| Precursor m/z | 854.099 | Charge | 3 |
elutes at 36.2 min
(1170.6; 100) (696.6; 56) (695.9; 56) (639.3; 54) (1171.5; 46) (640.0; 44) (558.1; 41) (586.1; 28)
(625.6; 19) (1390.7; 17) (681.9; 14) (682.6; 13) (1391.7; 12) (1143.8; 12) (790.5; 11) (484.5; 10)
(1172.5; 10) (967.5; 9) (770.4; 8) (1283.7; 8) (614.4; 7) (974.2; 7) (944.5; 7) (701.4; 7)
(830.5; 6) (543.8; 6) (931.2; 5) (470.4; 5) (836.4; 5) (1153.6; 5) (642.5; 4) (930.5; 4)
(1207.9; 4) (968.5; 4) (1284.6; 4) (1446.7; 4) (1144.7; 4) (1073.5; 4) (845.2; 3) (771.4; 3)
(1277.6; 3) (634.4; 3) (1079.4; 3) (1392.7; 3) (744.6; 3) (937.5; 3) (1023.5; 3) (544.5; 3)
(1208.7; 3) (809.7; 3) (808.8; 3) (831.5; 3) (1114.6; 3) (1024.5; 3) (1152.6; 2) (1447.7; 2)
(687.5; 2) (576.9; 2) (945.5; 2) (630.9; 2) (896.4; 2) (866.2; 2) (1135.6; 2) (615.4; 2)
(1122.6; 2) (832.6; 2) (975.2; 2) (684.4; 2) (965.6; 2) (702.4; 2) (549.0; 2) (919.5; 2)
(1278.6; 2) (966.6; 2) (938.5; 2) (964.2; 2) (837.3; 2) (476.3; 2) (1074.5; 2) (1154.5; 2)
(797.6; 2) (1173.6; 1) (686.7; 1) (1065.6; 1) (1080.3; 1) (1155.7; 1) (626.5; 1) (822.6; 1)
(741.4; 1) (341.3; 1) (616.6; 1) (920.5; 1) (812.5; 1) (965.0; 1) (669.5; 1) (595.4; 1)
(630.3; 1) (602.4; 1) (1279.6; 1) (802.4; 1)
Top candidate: YSNLRPVHFYIPENESPLEQK
Posterior probability: 99%
PTMs: none
Explained intensity: 61%
Residues whose order the peaks leave open: Y1-R5, P6-H8, N14-E15, P17-E19, Q20-K21
Assigned peaks: b8^2 at 484.5, b9^2 at 558.1, y10^2 at 586.1, y5 at 614.4, y5 isotope at 615.4, b5 at 634.4, b10^2 at 639.3, y11^2 at 642.5, b11^2 at 695.9, y6 at 701.4, y6 isotope at 702.4, b12^2 at 744.6, b15^2 at 930.5, y8 at 944.5, y8 isotope at 945.5, b8 at 967.5, b8 isotope at 968.5, b16^2 at 974.2, y9 at 1073.5, y9 isotope at 1074.5, b9 at 1114.6, b19^2 at 1143.8, y10-H2O at 1152.6, y10-NH3 at 1153.6, y10-NH3 isotope at 1154.5, y10 at 1170.6, y10 isotope at 1171.5, b10 at 1277.6, b10 isotope at 1278.6, y11 at 1283.7, y11 isotope at 1284.6, b11 at 1390.7, b11 isotope at 1391.7, y12 at 1446.7, y12 isotope at 1447.7

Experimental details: The sample: run type: standard; material: synthetic tryptic peptide pool. These are CID spectra acquired on Orbitrap Fusion ETD. Fragments were measured at unit resolution, so match them within 0.5 m/z. No biological sample was used; the peptides were synthesised.